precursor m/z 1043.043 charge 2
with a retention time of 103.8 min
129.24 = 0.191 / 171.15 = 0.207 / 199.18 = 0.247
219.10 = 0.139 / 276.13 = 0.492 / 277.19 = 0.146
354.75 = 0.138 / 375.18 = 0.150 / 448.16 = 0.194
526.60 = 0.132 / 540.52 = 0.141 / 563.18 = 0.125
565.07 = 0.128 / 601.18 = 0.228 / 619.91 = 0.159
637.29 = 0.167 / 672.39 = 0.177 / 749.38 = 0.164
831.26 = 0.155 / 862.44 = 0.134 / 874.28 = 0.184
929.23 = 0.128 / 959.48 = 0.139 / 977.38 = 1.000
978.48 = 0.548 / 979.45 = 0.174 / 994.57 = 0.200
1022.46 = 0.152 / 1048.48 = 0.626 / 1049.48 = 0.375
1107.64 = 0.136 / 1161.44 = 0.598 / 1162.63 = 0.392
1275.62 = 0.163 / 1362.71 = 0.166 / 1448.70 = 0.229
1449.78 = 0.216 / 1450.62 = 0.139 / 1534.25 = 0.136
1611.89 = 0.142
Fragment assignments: y9 at 977.38 | y10 at 1048.48 | y11 at 1161.44 | y9 isotope at 978.48 | y11 isotope at 1162.63 | y10 isotope at 1049.48 | b2 at 199.18 | y14 at 1448.70 | y14 isotope at 1449.78 | a2 at 171.15 | y4 at 448.16 | y13-H2O++ at 672.39 | b5 at 637.29 | y7 at 749.38 | y15 at 1611.89 | y9-H2O at 959.48 | y8-H2O at 862.44 | y5 at 563.18
Ranking:
1. VVFQYSSLLAPMSVDAVMK | 0.99
Modifications: none | Chemical formula: C95H153N21O27S2 | Theoretical neutral mass: 2084.0686 Da | Intensity explained: 60% | Bonds covered: 9 of 18 | Order taken from the database: F3-Q4, S6-L8, P11-M12, S13-V14, A16-K19

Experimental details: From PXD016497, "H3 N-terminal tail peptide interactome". The sample material stems from Xenopus laevis. Recorded for this sample: material: egg extract; extract: biotinylated H3.3 N-terminal tail peptide pull-down, streptavidin beads. Digest: trypsin. Mass spectrometer: Orbitrap Fusion. Fragmentation method: HCD. Fragment masses are of low resolution, good to about 0.5 m/z.